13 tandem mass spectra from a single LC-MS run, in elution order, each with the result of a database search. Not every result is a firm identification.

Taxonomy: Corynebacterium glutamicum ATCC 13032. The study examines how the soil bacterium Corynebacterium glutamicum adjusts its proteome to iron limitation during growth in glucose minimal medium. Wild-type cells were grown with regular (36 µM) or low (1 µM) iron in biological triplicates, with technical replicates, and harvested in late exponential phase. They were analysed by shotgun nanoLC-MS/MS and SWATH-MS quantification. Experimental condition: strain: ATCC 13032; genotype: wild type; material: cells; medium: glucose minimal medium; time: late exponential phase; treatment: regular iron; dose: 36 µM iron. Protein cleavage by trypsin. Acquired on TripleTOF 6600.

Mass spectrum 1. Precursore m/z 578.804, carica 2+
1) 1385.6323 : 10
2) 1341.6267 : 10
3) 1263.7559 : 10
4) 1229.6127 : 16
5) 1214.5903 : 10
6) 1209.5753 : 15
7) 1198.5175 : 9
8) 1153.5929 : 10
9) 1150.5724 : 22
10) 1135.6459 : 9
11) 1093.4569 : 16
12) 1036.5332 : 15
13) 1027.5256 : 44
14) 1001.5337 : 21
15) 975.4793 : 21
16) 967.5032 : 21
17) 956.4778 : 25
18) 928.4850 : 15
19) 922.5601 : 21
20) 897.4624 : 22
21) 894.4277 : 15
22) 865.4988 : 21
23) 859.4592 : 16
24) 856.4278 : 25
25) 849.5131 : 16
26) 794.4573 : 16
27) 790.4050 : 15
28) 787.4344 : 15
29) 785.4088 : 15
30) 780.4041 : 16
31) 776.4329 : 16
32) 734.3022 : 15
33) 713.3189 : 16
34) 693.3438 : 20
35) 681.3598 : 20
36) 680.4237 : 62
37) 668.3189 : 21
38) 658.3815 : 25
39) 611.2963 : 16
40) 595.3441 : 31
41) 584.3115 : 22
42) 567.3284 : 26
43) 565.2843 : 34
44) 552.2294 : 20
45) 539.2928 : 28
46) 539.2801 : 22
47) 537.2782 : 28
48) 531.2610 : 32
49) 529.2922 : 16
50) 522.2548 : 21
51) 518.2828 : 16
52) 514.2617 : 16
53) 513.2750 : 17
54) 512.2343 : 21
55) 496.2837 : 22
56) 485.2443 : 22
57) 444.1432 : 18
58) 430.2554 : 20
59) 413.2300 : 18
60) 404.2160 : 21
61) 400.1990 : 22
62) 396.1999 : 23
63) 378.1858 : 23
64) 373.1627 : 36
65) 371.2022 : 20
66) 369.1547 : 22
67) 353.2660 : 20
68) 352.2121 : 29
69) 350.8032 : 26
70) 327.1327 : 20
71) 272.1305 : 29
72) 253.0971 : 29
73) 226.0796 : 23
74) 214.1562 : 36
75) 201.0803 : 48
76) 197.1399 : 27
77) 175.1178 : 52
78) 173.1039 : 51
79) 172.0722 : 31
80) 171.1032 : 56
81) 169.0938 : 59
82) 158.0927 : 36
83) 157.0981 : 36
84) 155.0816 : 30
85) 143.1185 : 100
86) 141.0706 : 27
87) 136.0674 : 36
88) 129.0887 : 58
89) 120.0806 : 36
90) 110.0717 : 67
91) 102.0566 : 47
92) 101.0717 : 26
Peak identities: none
Leading candidate: unidentified

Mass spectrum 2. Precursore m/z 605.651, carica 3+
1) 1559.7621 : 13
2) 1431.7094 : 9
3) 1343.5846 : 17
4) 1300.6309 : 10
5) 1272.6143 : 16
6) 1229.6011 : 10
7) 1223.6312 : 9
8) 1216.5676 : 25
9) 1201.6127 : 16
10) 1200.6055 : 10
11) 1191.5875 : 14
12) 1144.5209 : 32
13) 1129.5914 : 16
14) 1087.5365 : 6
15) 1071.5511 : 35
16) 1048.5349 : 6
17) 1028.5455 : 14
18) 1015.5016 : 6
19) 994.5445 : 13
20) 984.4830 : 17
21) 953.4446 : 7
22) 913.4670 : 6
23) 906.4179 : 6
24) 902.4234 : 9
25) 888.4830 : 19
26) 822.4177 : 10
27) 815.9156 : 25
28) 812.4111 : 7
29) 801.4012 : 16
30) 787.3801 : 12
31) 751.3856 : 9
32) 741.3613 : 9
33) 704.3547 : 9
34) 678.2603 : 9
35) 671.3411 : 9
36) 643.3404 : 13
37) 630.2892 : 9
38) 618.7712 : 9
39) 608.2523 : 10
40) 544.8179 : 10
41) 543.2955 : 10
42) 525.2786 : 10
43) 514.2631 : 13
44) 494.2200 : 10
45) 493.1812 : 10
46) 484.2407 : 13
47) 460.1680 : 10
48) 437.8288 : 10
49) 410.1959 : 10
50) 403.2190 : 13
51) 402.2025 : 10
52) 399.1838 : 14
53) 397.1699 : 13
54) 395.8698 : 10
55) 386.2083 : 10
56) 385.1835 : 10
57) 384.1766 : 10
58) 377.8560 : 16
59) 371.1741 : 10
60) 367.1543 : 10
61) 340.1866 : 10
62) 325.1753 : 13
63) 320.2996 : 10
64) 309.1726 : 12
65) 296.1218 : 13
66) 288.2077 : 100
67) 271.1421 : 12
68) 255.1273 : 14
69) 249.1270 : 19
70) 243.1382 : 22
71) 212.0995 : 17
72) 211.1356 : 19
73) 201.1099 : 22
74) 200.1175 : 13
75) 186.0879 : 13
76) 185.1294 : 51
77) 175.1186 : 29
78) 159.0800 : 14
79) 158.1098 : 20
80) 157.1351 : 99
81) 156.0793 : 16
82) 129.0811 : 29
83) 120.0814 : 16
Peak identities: a2 = 157.14 | y1 = 175.12 | b2 = 185.13 | int GAG = 186.09 | y2 = 288.21 | y3-NH3 = 386.21 | int LERD = 514.26 | y5-NH3 = 671.34 | b17-NH3²⁺ = 812.41 | y16²⁺ = 815.92 | y7-NH3 = 913.47 | y9-NH3 = 1071.55 | y13 = 1431.71 | y15 = 1559.76
Leading candidate: ALAGAGNATSAELERDIR (0.65); alternatively something else (0.35)

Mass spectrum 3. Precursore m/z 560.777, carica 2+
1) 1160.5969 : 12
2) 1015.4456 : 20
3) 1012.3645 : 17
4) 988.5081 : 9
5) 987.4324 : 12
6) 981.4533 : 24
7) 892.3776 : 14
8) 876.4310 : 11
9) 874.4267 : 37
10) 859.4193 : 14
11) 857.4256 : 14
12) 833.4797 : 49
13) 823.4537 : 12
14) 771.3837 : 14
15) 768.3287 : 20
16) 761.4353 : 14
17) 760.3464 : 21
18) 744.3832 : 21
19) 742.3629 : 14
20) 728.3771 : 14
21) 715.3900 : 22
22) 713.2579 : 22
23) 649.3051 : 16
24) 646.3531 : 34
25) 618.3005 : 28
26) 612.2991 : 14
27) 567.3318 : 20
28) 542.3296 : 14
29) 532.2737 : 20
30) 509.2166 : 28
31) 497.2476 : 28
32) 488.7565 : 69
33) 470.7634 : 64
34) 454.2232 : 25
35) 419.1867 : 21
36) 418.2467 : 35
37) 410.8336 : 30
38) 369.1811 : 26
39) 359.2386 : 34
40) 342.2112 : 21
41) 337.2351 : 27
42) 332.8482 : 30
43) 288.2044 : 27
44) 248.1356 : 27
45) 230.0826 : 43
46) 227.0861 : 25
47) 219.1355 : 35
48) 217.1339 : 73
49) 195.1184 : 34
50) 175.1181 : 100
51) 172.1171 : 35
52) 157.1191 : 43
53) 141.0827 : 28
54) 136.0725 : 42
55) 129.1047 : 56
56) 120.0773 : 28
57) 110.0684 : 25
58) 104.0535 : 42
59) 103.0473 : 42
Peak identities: none
Leading candidate: no reliable match

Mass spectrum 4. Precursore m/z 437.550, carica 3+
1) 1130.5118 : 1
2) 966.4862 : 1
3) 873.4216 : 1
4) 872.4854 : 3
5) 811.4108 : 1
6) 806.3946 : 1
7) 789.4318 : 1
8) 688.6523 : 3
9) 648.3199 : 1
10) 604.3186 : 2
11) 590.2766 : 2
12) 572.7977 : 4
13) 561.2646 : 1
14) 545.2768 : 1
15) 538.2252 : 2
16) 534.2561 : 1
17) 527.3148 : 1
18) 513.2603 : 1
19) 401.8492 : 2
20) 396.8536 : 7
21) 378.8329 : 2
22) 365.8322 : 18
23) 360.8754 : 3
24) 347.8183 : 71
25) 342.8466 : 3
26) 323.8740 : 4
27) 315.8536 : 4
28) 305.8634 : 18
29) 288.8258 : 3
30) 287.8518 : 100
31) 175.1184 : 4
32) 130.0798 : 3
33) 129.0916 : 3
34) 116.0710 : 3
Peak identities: y1 = 175.12 | y9²⁺ = 513.26 | y5 = 545.28
Leading candidate: GDLFGIYPEGSR (0.35); alternatively something else (0.65)

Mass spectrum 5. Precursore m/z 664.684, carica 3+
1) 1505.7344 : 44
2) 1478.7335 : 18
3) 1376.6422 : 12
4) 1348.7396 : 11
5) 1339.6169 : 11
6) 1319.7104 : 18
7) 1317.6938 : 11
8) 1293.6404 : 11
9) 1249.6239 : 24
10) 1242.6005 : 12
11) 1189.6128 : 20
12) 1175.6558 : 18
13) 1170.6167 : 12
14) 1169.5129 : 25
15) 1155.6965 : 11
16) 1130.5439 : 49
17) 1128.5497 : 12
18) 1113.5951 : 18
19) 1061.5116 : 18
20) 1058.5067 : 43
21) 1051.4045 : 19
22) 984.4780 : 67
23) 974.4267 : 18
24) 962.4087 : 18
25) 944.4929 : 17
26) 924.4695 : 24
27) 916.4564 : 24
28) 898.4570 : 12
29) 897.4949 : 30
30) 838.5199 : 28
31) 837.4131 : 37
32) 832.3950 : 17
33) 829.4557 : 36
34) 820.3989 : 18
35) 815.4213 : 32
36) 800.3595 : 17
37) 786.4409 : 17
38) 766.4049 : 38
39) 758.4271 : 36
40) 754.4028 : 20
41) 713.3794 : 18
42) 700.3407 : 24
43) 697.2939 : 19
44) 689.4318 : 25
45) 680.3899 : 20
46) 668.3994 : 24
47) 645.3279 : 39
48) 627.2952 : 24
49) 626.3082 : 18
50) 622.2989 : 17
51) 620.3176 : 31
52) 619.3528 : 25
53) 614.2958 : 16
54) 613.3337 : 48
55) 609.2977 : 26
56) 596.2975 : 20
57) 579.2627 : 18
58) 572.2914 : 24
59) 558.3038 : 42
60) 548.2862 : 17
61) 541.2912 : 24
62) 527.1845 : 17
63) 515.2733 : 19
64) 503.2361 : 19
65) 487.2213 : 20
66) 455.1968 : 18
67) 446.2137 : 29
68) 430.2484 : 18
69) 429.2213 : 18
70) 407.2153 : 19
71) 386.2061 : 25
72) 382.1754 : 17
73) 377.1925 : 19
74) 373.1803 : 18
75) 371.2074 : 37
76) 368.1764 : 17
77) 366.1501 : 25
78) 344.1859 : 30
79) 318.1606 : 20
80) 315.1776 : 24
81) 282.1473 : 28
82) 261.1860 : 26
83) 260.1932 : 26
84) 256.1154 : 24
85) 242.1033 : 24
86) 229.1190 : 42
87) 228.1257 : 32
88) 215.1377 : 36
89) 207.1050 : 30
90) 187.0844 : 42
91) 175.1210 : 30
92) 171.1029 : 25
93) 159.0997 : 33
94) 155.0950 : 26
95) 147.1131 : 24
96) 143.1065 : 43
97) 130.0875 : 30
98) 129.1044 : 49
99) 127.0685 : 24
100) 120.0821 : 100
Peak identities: none
Leading candidate: not identified

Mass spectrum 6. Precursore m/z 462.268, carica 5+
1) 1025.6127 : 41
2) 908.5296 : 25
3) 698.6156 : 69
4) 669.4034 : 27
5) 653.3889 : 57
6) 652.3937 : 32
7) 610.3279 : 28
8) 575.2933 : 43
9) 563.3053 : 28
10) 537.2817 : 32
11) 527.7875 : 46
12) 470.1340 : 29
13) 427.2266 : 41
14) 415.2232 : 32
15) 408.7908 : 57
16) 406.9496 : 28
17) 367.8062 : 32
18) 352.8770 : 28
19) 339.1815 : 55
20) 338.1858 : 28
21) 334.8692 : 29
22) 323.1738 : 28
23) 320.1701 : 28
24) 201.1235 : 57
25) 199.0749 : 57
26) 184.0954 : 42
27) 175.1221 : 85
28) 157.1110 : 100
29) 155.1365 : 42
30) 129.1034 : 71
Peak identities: none
Leading candidate: none found

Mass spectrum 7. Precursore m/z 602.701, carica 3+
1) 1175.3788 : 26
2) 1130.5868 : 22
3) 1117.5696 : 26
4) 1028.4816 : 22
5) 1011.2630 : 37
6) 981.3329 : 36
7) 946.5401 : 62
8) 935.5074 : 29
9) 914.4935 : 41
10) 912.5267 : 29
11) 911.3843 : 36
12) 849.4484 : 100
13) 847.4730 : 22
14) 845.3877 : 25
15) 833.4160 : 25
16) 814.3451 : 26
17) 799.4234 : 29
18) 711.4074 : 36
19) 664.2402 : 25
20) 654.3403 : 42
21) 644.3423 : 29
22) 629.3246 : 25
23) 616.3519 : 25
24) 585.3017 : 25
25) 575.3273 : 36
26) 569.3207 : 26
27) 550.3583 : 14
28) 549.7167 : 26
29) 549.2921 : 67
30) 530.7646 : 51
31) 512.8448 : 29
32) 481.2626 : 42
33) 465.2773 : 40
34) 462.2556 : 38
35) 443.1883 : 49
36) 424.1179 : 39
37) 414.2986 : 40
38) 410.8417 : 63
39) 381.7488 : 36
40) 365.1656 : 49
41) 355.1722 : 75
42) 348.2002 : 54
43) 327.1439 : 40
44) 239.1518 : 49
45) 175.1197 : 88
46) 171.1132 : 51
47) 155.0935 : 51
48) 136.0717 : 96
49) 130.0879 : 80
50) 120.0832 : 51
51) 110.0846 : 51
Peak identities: none
Leading candidate: none found

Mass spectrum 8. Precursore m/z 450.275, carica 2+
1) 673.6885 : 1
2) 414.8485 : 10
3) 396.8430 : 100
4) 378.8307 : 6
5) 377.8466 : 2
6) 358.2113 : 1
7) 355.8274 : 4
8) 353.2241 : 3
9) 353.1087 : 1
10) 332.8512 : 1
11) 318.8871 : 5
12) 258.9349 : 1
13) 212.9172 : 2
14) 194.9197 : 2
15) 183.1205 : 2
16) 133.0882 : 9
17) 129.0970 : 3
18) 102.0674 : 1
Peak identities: none
Leading candidate: unidentified

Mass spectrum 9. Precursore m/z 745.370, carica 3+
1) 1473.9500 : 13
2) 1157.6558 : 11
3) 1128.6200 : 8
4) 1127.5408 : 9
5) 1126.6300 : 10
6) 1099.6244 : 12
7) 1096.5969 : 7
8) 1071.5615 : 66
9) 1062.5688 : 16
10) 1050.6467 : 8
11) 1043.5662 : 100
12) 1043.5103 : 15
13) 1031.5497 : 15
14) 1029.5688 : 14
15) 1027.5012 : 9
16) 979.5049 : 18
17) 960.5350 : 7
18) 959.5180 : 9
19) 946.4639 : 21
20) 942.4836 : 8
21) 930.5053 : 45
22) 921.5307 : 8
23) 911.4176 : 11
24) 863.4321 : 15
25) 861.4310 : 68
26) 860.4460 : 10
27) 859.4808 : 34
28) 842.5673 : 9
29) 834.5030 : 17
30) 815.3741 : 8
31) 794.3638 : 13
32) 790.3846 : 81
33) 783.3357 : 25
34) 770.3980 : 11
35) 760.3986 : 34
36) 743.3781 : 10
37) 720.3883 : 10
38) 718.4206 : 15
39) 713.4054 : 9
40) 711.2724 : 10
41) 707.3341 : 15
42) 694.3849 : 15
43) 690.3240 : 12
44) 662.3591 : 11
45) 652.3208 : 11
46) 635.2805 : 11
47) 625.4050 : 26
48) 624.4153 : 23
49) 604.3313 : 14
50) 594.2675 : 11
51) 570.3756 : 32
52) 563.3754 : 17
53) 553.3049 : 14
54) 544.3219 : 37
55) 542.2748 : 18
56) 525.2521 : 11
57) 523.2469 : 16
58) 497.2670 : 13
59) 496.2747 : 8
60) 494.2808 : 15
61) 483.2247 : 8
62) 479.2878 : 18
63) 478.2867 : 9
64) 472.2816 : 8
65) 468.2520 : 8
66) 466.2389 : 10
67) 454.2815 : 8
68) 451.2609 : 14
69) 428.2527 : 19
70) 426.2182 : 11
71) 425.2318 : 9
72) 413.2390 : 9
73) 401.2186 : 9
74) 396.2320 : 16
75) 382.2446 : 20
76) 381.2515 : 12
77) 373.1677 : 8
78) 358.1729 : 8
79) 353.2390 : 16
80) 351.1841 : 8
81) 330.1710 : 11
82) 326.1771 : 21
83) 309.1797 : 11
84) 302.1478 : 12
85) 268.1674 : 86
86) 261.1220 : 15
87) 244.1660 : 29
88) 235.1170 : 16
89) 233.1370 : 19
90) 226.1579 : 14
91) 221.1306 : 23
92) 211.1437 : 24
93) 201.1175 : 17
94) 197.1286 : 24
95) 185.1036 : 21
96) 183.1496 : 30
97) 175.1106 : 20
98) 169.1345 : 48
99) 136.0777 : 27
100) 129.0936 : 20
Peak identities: none
Leading candidate: no reliable match

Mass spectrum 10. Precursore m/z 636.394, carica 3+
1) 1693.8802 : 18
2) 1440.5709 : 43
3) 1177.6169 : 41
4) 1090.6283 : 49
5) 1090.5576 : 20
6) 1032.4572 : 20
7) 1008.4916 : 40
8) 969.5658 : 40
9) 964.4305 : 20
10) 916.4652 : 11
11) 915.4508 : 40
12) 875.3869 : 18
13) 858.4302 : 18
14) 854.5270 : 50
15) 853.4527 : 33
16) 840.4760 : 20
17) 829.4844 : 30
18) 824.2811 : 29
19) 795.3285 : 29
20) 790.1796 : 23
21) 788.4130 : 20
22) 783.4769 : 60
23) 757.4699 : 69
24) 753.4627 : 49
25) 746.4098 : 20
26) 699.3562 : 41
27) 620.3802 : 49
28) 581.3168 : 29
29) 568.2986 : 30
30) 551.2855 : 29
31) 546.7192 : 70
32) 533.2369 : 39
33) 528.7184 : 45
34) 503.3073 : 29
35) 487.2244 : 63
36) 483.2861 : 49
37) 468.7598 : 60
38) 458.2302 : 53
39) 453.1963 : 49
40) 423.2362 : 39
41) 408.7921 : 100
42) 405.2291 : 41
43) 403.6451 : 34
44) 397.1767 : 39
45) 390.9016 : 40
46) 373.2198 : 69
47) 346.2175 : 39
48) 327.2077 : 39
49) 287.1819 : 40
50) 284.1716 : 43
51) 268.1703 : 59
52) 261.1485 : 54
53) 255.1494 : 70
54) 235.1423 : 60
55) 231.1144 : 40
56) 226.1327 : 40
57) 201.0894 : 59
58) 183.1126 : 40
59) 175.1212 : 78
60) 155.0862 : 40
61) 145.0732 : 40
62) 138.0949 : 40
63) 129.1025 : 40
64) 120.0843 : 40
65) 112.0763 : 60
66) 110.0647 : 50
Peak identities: none
Leading candidate: no confident match

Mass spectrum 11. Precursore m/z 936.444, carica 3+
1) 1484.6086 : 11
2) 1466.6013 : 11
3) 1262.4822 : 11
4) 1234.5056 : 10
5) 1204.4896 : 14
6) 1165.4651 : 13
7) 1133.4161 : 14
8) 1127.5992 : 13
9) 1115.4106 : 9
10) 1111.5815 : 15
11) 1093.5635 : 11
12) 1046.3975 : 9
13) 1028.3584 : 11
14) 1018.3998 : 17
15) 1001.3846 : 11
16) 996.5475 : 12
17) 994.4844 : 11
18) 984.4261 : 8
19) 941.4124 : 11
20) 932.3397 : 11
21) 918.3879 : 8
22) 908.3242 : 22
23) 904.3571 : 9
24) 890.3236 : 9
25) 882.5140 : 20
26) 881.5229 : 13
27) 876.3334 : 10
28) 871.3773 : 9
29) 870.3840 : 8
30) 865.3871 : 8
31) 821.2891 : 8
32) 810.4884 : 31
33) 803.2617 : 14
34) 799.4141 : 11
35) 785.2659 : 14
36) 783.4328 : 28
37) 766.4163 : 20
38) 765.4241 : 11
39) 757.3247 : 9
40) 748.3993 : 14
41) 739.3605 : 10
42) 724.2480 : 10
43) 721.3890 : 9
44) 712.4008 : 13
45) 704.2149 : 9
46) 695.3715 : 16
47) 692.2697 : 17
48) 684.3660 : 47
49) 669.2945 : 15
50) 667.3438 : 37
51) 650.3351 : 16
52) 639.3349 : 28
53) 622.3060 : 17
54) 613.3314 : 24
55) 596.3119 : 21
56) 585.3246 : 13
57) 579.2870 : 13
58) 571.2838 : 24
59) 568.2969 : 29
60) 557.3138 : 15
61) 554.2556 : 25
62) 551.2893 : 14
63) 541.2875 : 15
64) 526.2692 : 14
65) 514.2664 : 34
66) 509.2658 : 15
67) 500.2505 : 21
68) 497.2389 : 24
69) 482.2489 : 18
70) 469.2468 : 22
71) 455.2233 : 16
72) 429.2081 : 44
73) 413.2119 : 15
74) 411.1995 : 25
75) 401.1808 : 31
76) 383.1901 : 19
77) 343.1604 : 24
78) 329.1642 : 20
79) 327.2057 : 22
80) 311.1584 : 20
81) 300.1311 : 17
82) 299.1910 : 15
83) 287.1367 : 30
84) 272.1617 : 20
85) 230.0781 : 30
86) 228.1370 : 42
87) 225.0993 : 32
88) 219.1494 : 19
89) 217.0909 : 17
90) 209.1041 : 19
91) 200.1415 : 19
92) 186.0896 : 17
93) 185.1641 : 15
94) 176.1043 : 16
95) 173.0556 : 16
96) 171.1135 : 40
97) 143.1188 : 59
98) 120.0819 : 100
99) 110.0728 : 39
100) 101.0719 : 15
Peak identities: none
Leading candidate: no peptide assigned

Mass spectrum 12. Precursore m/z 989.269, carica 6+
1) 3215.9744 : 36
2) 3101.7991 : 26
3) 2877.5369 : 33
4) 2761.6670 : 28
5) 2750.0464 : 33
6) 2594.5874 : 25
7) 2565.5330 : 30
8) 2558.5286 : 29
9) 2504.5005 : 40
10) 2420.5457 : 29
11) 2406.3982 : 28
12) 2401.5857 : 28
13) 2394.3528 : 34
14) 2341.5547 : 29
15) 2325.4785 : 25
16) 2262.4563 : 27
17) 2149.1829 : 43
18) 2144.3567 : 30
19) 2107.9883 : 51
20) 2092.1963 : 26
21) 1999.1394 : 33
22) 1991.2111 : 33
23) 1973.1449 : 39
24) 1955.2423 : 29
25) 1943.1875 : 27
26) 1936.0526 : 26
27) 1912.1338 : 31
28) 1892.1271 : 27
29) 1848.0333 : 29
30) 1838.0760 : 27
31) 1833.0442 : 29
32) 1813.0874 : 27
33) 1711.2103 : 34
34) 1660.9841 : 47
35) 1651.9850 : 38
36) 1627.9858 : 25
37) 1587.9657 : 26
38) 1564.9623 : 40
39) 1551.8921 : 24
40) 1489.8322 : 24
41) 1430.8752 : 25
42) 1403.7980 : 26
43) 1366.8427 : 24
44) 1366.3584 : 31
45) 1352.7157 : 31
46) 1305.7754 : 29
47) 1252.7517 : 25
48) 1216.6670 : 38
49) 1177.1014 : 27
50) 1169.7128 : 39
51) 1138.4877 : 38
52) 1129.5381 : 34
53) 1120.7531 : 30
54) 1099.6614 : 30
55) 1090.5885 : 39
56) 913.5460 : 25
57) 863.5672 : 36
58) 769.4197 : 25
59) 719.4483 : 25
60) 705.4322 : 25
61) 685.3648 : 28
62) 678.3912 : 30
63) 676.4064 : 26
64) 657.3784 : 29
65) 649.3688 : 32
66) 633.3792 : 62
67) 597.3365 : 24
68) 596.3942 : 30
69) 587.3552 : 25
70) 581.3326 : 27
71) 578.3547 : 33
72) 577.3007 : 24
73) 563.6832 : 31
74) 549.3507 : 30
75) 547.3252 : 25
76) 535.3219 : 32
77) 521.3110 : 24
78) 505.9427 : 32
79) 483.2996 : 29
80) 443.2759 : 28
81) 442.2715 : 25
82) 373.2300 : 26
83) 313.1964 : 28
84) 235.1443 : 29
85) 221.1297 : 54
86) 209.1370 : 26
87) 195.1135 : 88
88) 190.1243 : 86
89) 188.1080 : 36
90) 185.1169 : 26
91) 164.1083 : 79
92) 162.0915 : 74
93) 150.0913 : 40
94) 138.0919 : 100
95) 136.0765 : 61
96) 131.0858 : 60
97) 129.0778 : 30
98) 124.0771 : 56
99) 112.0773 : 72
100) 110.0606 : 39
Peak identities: none
Leading candidate: no confident match

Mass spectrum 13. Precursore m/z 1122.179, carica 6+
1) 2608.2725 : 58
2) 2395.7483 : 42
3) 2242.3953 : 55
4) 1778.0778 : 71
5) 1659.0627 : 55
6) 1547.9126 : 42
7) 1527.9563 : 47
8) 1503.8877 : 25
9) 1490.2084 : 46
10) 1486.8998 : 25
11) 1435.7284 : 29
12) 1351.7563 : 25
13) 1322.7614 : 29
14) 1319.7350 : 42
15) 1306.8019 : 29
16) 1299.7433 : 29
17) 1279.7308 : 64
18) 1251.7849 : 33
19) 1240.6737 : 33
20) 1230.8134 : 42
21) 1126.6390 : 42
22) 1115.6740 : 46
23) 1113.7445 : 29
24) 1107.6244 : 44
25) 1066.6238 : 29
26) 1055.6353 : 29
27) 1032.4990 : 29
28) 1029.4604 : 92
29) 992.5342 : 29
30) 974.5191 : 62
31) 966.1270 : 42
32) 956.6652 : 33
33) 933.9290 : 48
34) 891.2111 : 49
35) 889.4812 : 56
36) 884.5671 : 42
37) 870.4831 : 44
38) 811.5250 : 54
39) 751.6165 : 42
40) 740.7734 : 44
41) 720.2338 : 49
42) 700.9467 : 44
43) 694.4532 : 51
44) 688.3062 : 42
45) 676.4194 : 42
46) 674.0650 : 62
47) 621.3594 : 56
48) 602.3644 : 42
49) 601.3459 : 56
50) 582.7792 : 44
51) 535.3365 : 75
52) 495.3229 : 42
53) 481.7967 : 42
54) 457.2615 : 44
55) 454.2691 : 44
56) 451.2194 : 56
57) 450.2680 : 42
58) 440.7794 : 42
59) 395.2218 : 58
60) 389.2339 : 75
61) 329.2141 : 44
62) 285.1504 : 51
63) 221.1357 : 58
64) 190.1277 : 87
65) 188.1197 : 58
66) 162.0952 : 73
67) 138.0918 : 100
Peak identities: none
Leading candidate: no reliable match